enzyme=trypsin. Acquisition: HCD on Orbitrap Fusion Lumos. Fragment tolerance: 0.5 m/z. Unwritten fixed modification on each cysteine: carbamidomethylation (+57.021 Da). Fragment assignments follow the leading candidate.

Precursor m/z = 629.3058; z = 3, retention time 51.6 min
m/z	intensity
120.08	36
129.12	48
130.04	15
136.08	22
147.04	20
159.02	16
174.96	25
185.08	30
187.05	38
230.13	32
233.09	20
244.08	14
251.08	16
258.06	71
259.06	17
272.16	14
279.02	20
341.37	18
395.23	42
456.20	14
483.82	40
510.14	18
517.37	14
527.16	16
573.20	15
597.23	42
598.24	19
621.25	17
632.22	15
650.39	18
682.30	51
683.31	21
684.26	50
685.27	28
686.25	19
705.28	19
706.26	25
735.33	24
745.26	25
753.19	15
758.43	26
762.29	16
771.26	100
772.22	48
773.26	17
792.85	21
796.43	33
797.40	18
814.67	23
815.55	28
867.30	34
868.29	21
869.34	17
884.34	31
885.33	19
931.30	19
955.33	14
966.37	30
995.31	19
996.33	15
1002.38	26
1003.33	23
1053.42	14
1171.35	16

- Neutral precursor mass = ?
  It is 1884.896 Da, since (m/z − 1.00728) × 3 gives that value.

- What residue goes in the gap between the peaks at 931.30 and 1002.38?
  The gap comes to 71.08. The residue that fits is alanine (A), residue mass 71.04.

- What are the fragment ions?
  174.96 = y1, 395.23 = y3, 510.14 = y4, 597.23 = y5, 684.26 = y6, 771.26 = y7, 884.34 = y8, 955.33 = y9, 1171.35 = y11, 650.39 = y12++, 758.43 = y14++, 258.06 = b2, 931.30 = b8, 1002.38 = b9, 230.13 = a2, 136.08 = imm Y, 159.02 = imm W, 598.24 = y5 iso1, 685.27 = y6 iso1, 772.22 = y7 iso1, 885.33 = y8 iso1

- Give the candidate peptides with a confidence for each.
  AWISEKDTALSSSDYGR
ID confidence: 99%
Other contenders: nothing close

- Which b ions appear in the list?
  b2, b8 and b9.

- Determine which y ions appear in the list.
  y1, y3, y4, y5, y6, y7, y8, y9, y11, y12 and y14.

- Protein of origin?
  Spectrin alpha chain (A0A913XIN2), residues 1194 to 1210.

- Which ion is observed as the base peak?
  The ion at m/z 771.26 is y7, corresponding to the last 7 residues (SSSDYGR), charge 1+.